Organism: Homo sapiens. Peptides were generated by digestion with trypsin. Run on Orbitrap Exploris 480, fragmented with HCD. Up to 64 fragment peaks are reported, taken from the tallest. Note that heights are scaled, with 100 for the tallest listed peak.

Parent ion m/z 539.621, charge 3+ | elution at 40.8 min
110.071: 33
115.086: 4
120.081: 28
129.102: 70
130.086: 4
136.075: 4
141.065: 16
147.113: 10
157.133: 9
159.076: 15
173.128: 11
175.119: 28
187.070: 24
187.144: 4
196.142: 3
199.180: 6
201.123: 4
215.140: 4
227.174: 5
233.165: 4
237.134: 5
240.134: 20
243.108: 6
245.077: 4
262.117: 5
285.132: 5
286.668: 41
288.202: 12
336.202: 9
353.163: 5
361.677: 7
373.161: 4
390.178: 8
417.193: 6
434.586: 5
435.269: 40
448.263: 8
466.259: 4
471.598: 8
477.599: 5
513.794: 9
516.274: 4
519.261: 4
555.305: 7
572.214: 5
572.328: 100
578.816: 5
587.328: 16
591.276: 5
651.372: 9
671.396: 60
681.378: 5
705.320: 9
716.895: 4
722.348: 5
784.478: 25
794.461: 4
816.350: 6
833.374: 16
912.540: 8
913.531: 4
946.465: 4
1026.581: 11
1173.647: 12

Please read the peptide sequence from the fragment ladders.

With m/z 539.621 and charge 3+, the precursor has a neutral mass of 1615.841 Da.

In the y series, reading runs from the C-terminus and begins at water plus a proton (19.018):
y1 175.119: +156.101 = R
y2 288.202: +113.083 = L/I
y3 435.269: +147.067 = F
y4 572.328: +137.059 = H
y5 671.396: +99.068 = V
y6 784.478: +113.082 = L/I
y7 912.540: +128.062 = Q
y8 1026.581: +114.041 = N
y9 1173.647: +147.066 = F
What is left from the last y ion to MH+: 443.20 = unidentified residues

The b ladder begins at 1.007 (a proton) and is read from the N-terminus:
b? 187.070: +186.063 = perhaps W, or A + D, or E + G (order unknown)
b? 591.276: +404.206 = unidentified residues
b? 705.320: +114.044 = N
b? 833.374: +128.054 = Q
b? 946.465: +113.091 = L/I

From b 187.070, y 1173.647 and the neutral mass: 257.14 = perhaps E + K, or R + T (order unknown)

Together the steps give <186.063><257.14>FNQLVHFLR, with each open stretch written as its mass. L stands for leucine or isoleucine, which have the same mass.

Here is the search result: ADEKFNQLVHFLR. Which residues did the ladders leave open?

186.063 Da is AD, whose residues add up to 186.064.
257.14 Da is EK, whose residues add up to 257.138.
Its calculated mass is 1615.847 Da, and the precursor gives 1615.841.

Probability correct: 99%
Peak identities: y4 = 572.33 | y5 = 671.40 | y4 2+ = 286.67 | y3 = 435.27 | H immonium = 110.07 | F immonium = 120.08 | y1 = 175.12 | y6 = 784.48 | b2 = 187.07 | b7 = 833.37 | y9 2+ = 587.33 | a2 = 159.08 | y9 = 1173.65 | y2 = 288.20 | y8 = 1026.58 | y10 2+ = 651.37 | y8 2+ = 513.79 | y5 2+ = 336.20 | b6 = 705.32 | internal-FNQ = 390.18 | y7-NH3 2+ = 448.26 | y7 = 912.54 | y4-NH3 = 555.31 | b7 2+ = 417.19 | internal-NQ = 243.11 | b7-NH3 = 816.35 | internal-VH = 237.13 | y9-NH3 2+ = 578.82 | y10 3+ = 434.59 | internal-FN = 262.12 | internal-HF = 285.13 | b5 = 591.28 | b6 2+ = 353.16 | y11 3+ = 477.60 | internal-DE = 245.08 | b8 = 946.47